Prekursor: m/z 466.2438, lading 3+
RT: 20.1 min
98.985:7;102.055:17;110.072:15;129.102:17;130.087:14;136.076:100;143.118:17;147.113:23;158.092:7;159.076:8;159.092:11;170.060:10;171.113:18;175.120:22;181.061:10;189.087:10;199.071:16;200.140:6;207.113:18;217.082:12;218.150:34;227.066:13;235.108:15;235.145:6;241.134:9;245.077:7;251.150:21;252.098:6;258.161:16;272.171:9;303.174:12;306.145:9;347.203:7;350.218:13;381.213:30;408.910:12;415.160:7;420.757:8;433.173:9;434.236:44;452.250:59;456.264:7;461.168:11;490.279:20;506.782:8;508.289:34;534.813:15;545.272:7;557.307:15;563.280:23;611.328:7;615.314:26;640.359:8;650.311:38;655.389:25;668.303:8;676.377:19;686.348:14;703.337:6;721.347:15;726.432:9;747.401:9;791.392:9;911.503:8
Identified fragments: [(434.24, "y4"), (650.31, "y6"), (508.29, "b5"), (563.28, "y5"), (175.12, "y1"), (251.15, "b2"), (490.28, "b5-H2O"), (676.38, "b7"), (102.06, "Imm-E"), (721.35, "y7"), (110.07, "Imm-H"), (350.22, "b3"), (303.17, "b6^2"), (347.20, "y3"), (158.09, "y1-NH3"), (545.27, "y5-H2O"), (703.34, "y7-H2O")]
ID: LHVSAPAASESTAR (prob. 0.99)
Modifications: none; Chemical formula: C58H97N19O21; Calculated mass: 1395.7106 Da; Precursor error: -0.8 ppm; Share of listed intensity explained: 30%; Species: Frankia alni

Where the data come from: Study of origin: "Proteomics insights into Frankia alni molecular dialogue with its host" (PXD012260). Sample origin: Frankia alni ACN14a. Sample details: strain: ACN14a. The proteins were cleaved with trypsin. Measured on Q Exactive.